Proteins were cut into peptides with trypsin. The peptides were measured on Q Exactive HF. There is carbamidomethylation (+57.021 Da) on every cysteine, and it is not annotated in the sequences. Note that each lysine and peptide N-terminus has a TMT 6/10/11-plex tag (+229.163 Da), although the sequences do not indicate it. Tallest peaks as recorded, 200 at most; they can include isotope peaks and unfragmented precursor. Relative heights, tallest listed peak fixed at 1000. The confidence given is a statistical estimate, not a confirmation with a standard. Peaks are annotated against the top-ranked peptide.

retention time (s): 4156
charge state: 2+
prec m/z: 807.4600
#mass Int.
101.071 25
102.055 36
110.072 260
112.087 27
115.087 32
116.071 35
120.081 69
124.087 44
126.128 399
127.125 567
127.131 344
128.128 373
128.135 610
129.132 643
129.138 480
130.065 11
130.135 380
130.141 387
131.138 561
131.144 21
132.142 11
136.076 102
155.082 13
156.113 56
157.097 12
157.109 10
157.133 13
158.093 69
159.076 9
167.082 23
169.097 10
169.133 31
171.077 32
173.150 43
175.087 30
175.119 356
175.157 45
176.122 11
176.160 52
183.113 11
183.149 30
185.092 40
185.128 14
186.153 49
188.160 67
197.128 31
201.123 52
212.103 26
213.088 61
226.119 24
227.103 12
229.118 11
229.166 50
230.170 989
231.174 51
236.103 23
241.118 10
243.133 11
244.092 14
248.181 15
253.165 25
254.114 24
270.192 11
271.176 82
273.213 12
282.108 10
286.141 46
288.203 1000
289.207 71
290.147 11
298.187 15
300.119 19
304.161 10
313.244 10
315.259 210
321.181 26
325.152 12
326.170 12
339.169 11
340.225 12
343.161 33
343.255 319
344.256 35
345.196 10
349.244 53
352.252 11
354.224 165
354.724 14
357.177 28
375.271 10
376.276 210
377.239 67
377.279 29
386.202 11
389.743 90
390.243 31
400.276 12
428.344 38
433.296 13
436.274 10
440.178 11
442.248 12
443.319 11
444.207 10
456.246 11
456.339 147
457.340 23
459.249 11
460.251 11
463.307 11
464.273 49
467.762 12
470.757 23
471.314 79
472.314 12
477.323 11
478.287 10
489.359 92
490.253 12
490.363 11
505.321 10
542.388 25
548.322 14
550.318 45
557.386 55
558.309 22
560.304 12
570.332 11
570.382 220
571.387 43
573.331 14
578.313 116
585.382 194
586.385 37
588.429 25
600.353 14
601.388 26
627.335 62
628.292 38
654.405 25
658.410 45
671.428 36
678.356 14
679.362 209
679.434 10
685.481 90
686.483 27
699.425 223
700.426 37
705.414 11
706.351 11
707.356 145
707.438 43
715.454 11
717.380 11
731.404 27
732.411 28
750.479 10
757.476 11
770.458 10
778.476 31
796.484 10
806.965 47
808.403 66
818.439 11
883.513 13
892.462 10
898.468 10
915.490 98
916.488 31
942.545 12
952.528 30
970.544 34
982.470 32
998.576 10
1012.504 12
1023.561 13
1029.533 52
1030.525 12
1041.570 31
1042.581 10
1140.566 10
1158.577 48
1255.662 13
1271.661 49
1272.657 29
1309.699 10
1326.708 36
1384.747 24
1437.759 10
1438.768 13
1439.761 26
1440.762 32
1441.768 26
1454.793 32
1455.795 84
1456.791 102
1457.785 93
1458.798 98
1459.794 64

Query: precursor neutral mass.
First m/z − 1.00728, then × 2: 1612.905 Da.

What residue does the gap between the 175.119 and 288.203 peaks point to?
Spacing 113.084 -> leucine or isoleucine (L/I), residue mass 113.084.

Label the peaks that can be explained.
m/z 175.119: y1
m/z 288.203: y2
m/z 460.251: y4
m/z 573.331: y5
m/z 731.404: y7
m/z 818.439: y8
m/z 915.490: y9
m/z 1029.533: y10
m/z 1158.577: y11
m/z 1271.661: y12
m/z 343.255: b1
m/z 456.339: b2
m/z 585.382: b3
m/z 699.425: b4
m/z 796.484: b5
m/z 883.513: b6
m/z 970.544: b7
m/z 1041.570: b8
m/z 1326.708: b11
m/z 157.109: y1-H2O
m/z 158.093: y1-NH3
m/z 270.192: y2-H2O
m/z 271.176: y2-NH3
m/z 386.202: y3-NH3
m/z 898.468: y9-NH3
m/z 1012.504: y10-NH3
m/z 1140.566: y11-H2O
m/z 952.528: b7-H2O
m/z 1023.561: b8-H2O
m/z 315.259: a1
m/z 428.344: a2
m/z 557.386: a3
m/z 671.428: a4
m/z 942.545: a7
m/z 286.141: LGD internal
m/z 339.169: LEN-H2O internal
m/z 343.161: PSSA internal
m/z 357.177: LEN internal
m/z 456.246: PSSAL internal
m/z 102.055: imm. E
m/z 112.087: imm. R-NH3
m/z 230.170: tag ion
m/z 126.128: reporter ion
m/z 127.125: reporter ion
m/z 127.131: reporter ion
m/z 128.128: reporter ion
m/z 128.135: reporter ion
m/z 129.132: reporter ion
m/z 129.138: reporter ion
m/z 130.135: reporter ion
m/z 130.141: reporter ion
m/z 131.138: reporter ion
m/z 131.144: reporter ion
m/z 132.142: reporter ion iso1
m/z 176.122: y1 iso1
m/z 231.174: tag ion iso1
m/z 289.207: y2 iso1
m/z 344.256: b1 iso1
m/z 457.340: b2 iso1
m/z 586.385: b3 iso1
m/z 700.426: b4 iso1
m/z 916.488: y9 iso1
m/z 1042.581: b8 iso1
m/z 1272.657: y12 iso1

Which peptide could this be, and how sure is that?
1. LLENPSSALGDIR | confident, 99%

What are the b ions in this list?
b1, b2, b3, b4, b5, b6, b7, b8 and b11.